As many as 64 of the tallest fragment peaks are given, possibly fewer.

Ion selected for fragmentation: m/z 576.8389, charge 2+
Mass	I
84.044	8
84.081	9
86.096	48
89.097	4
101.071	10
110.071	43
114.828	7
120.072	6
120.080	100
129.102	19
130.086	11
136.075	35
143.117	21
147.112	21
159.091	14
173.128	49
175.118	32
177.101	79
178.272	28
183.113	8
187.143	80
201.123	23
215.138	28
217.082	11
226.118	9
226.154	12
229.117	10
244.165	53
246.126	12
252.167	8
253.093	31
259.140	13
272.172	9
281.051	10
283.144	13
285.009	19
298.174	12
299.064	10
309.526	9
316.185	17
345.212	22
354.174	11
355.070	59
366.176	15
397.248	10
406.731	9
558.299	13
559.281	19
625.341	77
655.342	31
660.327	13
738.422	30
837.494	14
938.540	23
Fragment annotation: 84.044 [imm Q-NH3]; 86.096 [imm L/I]; 101.071 [imm Q]; 175.118 [y1]; 187.143 [a2]; 215.138 [b2]; 272.172 [y2]; 298.174 [b3-H2O]; 316.185 [b3]; 354.174 [int. PQQ]; 397.248 [b4-H2O]; 625.341 [y5]; 738.422 [y6]; 837.494 [y7]; 938.540 [y8]
Putative IDs:
  TITVLPQQPR: 99%
Modifications: none | Elemental formula: C51H89N15O15 | Calculated mass: 1151.6663 Da | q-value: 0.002 | Protein's organism: Homo sapiens | Neutral mass: 1151.663 Da | Specificity: one end was not made by the enzyme | Residues whose order the peaks leave open: T1-I2, P6-Q8

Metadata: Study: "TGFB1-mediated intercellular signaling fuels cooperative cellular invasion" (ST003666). Species of origin: Homo sapiens. Experimental condition: material: conditioned medium; strain: follower subpopulation. Digest: trypsin. Peptides were fragmented with HCD and the spectra were recorded on Thermo Orbitrap Fusion Lumos Tribrid.